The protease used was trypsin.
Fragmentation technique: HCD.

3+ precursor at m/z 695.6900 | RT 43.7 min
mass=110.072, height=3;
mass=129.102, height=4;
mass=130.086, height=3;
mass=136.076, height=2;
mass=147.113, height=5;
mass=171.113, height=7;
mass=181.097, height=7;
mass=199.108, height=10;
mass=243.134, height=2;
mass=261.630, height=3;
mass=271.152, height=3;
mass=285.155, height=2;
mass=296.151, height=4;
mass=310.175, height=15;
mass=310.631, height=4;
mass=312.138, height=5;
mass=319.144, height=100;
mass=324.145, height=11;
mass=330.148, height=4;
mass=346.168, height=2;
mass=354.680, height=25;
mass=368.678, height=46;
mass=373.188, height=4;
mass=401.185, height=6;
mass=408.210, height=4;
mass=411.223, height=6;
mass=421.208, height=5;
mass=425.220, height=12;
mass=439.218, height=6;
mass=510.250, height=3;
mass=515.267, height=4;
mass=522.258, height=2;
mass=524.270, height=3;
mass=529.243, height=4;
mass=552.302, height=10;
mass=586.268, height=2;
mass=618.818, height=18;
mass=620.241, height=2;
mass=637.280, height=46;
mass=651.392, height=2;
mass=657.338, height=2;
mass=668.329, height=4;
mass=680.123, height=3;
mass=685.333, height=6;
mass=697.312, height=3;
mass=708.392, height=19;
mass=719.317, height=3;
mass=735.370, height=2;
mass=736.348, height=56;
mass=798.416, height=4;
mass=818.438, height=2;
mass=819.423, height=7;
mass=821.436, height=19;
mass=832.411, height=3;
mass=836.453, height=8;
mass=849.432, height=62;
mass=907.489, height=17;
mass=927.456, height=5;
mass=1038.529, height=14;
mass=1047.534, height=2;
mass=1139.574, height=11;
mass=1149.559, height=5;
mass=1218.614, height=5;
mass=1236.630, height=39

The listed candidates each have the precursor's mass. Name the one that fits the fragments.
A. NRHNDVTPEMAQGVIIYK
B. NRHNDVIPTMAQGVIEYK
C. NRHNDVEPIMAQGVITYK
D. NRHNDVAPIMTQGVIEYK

Answer: B, NRHNDVIPTMAQGVIEYK. Matched b and y fragment ions: 11 for A, 23 for B, 11 for C and 14 for D.

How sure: 99%
Assigned peaks:
* 110.072 = imm. H
* 129.102 = y1-H2O
* 130.086 = y1-NH3
* 136.076 = imm. Y
* 147.113 = y1
* 171.113 = internal PT-CO
* 181.097 = internal PT-H2O
* 199.108 = internal PT
* 243.134 = internal IE
* 261.630 = b4²⁺
* 271.152 = b2
* 285.155 = internal QGV
* 310.175 = y2
* 310.631 = b5-NH3²⁺
* 312.138 = internal PTM-H2O
* 319.144 = b5²⁺
* 330.148 = internal PTM
* 368.678 = b6²⁺
* 401.185 = internal PTMA
* 408.210 = b3
* 421.208 = y3-H2O
* 425.220 = b7²⁺
* 439.218 = y3
* 515.267 = b9-H2O²⁺
* 522.258 = b4
* 524.270 = b9²⁺
* 529.243 = internal PTMAQ
* 552.302 = y4
* 586.268 = internal PTMAQG
* 618.818 = y11²⁺
* 637.280 = b5
* 708.392 = y6
* 719.317 = b6-NH3
* 736.348 = b6
* 818.438 = y7-H2O
* 819.423 = y7-NH3
* 821.436 = a7
* 832.411 = b7-NH3
* 836.453 = y7
* 849.432 = b7
* 907.489 = y8
* 1038.529 = y9
* 1047.534 = b9
* 1139.574 = y10
* 1218.614 = y11-H2O
* 1236.630 = y11